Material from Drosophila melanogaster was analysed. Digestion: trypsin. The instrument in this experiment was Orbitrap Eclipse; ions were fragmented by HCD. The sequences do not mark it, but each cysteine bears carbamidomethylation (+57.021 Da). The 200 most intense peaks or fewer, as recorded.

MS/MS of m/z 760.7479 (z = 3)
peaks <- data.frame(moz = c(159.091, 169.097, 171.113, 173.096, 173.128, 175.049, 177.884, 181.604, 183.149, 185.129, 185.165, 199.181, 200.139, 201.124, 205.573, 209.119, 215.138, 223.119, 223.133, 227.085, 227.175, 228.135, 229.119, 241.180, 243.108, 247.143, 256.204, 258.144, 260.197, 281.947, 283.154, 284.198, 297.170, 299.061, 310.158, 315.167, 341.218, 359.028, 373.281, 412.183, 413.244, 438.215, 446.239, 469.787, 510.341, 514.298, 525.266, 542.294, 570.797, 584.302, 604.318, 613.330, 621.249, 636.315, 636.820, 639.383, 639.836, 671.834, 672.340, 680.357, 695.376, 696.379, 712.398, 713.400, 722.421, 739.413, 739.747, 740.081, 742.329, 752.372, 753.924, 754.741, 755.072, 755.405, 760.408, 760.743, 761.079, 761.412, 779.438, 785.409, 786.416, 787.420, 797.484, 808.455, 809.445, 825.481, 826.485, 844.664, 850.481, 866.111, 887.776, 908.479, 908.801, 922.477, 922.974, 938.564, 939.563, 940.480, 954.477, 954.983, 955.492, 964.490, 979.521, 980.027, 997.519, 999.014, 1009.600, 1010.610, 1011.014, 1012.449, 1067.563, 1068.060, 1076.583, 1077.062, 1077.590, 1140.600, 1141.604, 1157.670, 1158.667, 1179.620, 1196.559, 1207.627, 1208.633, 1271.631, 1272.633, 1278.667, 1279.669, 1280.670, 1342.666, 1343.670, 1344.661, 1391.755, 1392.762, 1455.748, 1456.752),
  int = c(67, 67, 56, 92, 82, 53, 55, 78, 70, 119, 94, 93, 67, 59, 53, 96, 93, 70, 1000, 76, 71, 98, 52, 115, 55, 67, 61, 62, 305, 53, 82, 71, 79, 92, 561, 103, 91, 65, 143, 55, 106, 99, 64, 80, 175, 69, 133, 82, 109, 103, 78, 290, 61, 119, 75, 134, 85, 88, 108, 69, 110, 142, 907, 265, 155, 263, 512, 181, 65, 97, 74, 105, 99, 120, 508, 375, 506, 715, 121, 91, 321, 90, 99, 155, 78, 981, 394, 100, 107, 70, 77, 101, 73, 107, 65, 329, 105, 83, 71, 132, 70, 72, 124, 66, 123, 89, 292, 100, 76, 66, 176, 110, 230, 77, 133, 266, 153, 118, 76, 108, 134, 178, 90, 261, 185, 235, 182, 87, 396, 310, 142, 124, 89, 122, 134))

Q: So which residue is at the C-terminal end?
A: The residue is lysine (K).

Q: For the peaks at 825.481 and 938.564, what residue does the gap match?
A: Taking the difference yields 113.083, in agreement with leucine or isoleucine (L/I), residue mass 113.084.

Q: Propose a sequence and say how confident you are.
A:
1. KGENLAVLIAMK(bio)M(ox)EHILK, 90%

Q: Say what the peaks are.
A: b8 825.481, b7 712.398, precursor(3+)+2i 761.412, precursor-CH4SO(3+)+i 739.747, precursor(3+)+i 761.079, y9 1342.666, b8+i 826.485, precursor(3+) 760.743, b9 938.564, y6 786.416, y9+i 1343.670, y2 260.197, b10 1009.600, b6 613.330, y7 1140.600, b7+i 713.400, precursor-CH4SO(3+) 739.413, y8 1271.631, y9-CH4SO 1278.667, y8+i 1272.633, y9-CH4SO+i 1279.669, precursor-CH4SO(3+)+2i 740.081, y8-CH4SO 1207.627, b17(2+) 1067.563, y4 510.341, y6-CH4SO 722.421, b8-NH3 808.455, y7+i 1141.604, y3 373.281, y10+i 1456.752, y5 639.383, b5-NH3 525.266, b15(2+)+i 954.983, y10-CH4SO 1391.755, y10 1455.748, precursor-H2O(3+)+2i 755.405, y8(2+) 636.315, int. LA 185.129, b7-NH3 695.376, b17(2+)+i 1068.060, y7(2+) 570.797, y9(2+)+i 672.340, b8(2+) 413.244, precursor-H2O(3+) 754.741, b9+i 939.563, b3 315.167, b10+i 1010.610, precursor-H2O(3+)+i 755.072, a8 797.484, int. NL 228.135, int. LI-CO 199.181, y8-CH4SO+i 1208.633, y6+i 787.420, y10-CH4SO+i 1392.762, y9(2+) 671.834, y9-CH4SO+2i 1280.670, y9-CH4SO(2+) 639.836, b5 542.294, b9(2+) 469.787, y8-CH4SO(2+) 604.318, b16(2+) 1011.014, y8(2+)+i 636.820, int. LAV 284.198, b15(2+) 954.477, int. LI 227.175, b15(2+)+2i 955.492, a5 514.298, int. NL-CO 200.139, b2-NH3 169.097, int. AV 171.113, b4-NH3 412.183

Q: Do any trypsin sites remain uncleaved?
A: The enzyme failed to cut after K1, giving a count of 1.

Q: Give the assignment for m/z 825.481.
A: For m/z 825.481, the assignment is b8: the first 8 residues (KGENLAVL), charge 1+.

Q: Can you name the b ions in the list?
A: b3, b5, b6, b7, b8, b9, b10, b15, b16 and b17.

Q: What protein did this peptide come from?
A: GM14617p (Mccc1, Q9V9T5), residues 647 to 664.